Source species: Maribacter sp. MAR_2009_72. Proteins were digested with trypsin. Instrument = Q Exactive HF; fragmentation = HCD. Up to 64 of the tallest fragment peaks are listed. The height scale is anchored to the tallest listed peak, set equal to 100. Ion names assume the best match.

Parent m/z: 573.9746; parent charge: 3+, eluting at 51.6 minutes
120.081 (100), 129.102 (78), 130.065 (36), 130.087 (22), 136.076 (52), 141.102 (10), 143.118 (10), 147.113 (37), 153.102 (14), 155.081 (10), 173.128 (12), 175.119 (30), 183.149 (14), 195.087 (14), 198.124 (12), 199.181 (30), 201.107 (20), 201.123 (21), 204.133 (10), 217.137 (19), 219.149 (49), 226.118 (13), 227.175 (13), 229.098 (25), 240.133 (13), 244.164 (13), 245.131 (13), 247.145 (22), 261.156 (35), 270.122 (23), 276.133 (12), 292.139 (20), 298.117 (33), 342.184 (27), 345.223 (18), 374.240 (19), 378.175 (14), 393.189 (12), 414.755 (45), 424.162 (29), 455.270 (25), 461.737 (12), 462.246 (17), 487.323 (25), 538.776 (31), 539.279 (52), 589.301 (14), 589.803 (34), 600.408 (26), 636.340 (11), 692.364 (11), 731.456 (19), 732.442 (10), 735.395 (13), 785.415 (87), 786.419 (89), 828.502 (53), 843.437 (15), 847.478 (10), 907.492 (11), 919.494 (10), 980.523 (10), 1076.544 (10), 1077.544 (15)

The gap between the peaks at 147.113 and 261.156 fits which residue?
Gap of 114.043 observed, consistent with residue mass 114.043 for asparagine (N).

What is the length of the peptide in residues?
Peptide length = 15 residues.

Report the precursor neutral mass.
A neutral mass of 1718.902 Da follows from (m/z − 1.00728) × 3.

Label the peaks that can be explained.
147.113: y(1), 261.156: y(2), 374.240: y(3), 487.323: y(4), 244.164: y(4)++, 600.408: y(5), 731.456: y(6), 828.502: y(7), 414.755: y(7)++, 247.145: b(2), 129.102: y(1)-H2O, 130.087: y(1)-NH3, 219.149: a(2), 342.184: int(PMI), 455.270: int(PMIL), 120.081: immonium F

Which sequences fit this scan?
{"VFQNNTSTPMILINK": "99%"}

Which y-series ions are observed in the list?
y1, y2, y3, y4, y5, y6 and y7.

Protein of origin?
histidine kinase (SAMN05192540_0813, A0A1H4K8L7, Maribacter dokdonensis), residues 70 to 84; it is shared, with other genes numbering 2.

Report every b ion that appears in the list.
b2.